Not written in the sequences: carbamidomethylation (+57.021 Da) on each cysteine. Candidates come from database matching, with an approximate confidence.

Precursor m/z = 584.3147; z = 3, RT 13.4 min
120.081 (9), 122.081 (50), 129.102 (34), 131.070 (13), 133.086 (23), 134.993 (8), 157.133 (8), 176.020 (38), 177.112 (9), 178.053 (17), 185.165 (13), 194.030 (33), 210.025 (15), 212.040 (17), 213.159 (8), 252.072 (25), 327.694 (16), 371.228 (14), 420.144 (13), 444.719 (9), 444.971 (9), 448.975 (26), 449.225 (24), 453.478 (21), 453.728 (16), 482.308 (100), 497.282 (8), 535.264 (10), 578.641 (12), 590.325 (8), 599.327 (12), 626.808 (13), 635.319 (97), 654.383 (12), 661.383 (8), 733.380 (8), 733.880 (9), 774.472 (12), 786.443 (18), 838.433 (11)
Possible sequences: {"RSPGVFRPEQDPVPR[+14.0157]": 0.35, "other": 0.65}
What each peak is: {"imm F": 120.081, "y4+": 482.308, "b5+": 497.282, "precursor-NH3+++": 578.641, "b11-NH3++": 626.808, "b11++": 635.319, "b13++": 733.380, "b13++ M+1": 733.880}

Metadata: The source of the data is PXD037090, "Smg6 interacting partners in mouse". This sample is of Mus musculus origin. Sample conditions: material: testis lysate; treatment: immunoprecipitation with anti-SMG7. Enzyme: trypsin. The peptide ions were fragmented by HCD; the mass spectrometer was LTQ Orbitrap Elite.